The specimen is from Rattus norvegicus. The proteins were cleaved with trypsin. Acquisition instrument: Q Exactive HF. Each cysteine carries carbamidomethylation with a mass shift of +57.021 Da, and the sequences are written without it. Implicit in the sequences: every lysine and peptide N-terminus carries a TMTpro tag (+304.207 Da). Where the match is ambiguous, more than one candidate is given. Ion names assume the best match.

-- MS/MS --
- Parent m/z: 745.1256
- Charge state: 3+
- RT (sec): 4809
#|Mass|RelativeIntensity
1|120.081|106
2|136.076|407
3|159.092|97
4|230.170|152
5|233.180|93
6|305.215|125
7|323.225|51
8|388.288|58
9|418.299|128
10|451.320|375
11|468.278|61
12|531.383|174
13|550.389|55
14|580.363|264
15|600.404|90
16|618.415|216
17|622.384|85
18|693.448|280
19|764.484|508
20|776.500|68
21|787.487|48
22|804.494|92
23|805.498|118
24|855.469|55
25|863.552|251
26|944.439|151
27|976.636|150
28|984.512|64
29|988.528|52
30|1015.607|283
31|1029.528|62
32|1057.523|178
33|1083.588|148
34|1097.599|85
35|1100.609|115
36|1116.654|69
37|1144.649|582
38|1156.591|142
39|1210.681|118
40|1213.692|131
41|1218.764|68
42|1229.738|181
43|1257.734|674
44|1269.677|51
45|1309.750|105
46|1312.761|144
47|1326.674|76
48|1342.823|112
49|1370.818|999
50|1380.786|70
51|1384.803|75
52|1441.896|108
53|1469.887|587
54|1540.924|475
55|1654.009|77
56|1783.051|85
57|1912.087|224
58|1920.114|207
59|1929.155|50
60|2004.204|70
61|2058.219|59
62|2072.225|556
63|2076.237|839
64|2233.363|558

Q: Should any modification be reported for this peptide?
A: None.

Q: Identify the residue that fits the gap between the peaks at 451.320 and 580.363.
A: The interval measures 129.043 and matches glutamate (E), residue mass 129.043.

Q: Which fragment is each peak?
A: 451.320 = y1 +K, 580.363 = y2 +E, 693.448 = y3 +L, 764.484 = y4 +A, 863.552 = y5 +V, 976.636 = y6 +L, 1218.764 = y8 +EI, 468.278 = b1 +Y, 1015.607 = b3 +KD, 1144.649 = b4 +E, 1257.734 = b5 +I, 1370.818 = b6 +L, 1469.887 = b7 +V, 1540.924 = b8 +A, 1654.009 = b9 +L, 1783.051 = b10 +E, 1116.654 = a4, 1229.738 = a5, 1342.823 = a6, 1441.896 = a7, 2233.363 = precursor, 136.076 = imm. Y, 305.215 = tag ion

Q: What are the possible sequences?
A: YKDEILVALEK
Est. probability: 99%